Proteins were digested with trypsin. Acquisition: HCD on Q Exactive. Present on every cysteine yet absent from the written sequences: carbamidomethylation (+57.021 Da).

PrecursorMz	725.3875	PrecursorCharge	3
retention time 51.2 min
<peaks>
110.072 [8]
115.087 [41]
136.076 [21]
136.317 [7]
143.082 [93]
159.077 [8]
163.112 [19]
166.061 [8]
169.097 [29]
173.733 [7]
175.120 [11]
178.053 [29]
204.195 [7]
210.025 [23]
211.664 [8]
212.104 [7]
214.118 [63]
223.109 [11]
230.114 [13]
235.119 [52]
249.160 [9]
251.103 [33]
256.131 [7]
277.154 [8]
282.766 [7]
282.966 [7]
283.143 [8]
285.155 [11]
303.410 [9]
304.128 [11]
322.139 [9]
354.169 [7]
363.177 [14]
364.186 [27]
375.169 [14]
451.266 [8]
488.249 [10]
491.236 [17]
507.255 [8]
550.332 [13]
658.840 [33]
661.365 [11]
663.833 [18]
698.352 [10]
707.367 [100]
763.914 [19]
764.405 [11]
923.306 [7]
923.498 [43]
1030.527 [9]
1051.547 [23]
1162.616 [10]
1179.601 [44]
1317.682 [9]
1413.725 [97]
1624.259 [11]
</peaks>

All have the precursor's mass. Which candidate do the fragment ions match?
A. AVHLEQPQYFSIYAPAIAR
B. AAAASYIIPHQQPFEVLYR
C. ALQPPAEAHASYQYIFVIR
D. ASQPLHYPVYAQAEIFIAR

AAAASYIIPHQQPFEVLYR, candidate B. Matched b and y ions: 3 for A, 12 for B, 2 for C and 2 for D.

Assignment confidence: firm, 99%
Peak assignments:
- 110.072: imm H
- 115.087: a2
- 136.076: imm Y
- 143.082: b2
- 159.077: int. AS
- 175.120: y1
- 212.104: int. AAS-H2O
- 214.118: b3
- 223.109: int. SY-CO
- 230.114: int. AAS
- 235.119: int. PH
- 249.160: int. YI-CO
- 251.103: int. SY
- 277.154: int. YI
- 285.155: b4
- 304.128: int. ASY-H2O
- 322.139: int. ASY
- 363.177: int. PHQ
- 364.186: int. SYI
- 451.266: y3
- 491.236: int. PHQQ
- 550.332: y4
- 658.840: y10++
- 661.365: y5-H2O
- 707.367: y11++
- 763.914: y12++
- 923.498: y7
- 1051.547: y8
- 1413.725: y11